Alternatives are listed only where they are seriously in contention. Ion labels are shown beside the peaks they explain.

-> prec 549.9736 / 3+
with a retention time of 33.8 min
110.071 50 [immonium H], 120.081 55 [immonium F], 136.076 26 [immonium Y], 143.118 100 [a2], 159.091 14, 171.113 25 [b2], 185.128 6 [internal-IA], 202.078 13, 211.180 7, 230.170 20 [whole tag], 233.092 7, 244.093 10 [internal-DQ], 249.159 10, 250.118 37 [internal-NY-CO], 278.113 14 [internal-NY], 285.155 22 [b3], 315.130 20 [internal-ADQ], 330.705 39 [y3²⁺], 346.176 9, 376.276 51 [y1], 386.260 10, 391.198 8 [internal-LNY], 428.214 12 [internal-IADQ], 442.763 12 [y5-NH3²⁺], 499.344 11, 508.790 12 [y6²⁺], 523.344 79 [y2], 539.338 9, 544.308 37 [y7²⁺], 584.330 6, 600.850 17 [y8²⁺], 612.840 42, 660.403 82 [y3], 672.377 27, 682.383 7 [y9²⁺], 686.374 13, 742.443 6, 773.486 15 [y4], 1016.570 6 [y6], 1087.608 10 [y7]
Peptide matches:
- GLNYIADQIHFK(+229.16)	0.99
Calculated monoisotopic mass: 1646.8983 Da; Precursor error: +0.4 ppm; Explained intensity: 81%; Cleavages seen: 9 of 11; Precursor neutral mass: 1646.899 Da; Stretches of unproven order: G1-L2, D7-Q8

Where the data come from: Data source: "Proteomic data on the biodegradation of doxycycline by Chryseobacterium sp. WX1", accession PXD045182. Material from Chryseobacterium sp. P567 was analysed. Sample details: strain: WX1; material: cells; time: 24 h; medium: doxycycline degradation medium. The peptides result from digestion with trypsin. Setup: Orbitrap Exploris 480, HCD.